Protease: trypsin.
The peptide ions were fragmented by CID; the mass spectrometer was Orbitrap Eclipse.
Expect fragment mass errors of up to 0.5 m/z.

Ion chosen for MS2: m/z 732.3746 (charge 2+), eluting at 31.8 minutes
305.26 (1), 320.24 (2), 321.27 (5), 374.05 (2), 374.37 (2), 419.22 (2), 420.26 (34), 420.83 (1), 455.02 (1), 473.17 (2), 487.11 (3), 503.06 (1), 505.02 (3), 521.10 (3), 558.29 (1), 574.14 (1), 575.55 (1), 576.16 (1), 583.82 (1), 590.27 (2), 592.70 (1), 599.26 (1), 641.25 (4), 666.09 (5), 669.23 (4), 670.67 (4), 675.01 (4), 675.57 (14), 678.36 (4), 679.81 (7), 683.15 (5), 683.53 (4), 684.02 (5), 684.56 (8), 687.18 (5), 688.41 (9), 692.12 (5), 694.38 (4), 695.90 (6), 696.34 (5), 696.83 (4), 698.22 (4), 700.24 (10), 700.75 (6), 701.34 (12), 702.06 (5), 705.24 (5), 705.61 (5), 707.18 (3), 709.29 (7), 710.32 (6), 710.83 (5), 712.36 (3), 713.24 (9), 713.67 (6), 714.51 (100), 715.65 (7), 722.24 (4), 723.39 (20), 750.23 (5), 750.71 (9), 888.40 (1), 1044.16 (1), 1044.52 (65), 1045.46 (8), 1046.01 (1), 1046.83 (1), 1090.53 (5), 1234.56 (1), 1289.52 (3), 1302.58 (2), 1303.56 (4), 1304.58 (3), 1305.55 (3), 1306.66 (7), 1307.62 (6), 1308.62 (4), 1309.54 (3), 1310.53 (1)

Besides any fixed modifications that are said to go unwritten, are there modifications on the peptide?
Yes, the peptide has a TMTpro tag on the N-terminus.

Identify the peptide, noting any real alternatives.
[+304.2071]-DPSATGQEGAAR, probability 99%

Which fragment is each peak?
b1 at 420.26 | b4 at 675.57 | y7 at 688.41 | prec-H2O++ at 723.39 | y11 at 1044.52 | y11 M+1 at 1045.46 | b8 at 1090.53 | b11 at 1289.52